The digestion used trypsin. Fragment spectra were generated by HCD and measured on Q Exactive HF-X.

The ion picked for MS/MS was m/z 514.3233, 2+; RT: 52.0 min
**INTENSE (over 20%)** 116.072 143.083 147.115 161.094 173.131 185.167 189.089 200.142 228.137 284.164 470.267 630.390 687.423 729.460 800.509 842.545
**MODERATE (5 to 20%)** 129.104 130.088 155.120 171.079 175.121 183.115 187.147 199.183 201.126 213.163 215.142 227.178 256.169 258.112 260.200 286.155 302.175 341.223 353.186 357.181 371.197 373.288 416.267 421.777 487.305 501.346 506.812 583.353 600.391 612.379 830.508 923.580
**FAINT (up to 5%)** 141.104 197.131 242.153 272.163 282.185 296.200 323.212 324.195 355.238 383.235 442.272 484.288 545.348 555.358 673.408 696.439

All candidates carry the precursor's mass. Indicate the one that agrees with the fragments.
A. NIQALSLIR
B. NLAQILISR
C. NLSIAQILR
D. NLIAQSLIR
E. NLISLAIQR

Option: E; peptide: NLISLAIQR. In terms of matched b and y ions, the counts are 3 for A, 4 for B, 4 for C, 5 for D and 9 for E.

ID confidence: 99%
Interpreted peaks: 200.142 [a2]; 687.423 [y6]; 800.509 [y7]; 228.137 [b2]; 341.223 [b3]; 487.305 [y4]; 600.391 [y5]; 175.121 [y1]; 612.379 [b6]; 416.267 [y3]; 286.155 [y2-NH3]; 324.195 [b3-NH3]; 323.212 [b3-H2O]; 272.163 [internal SLA]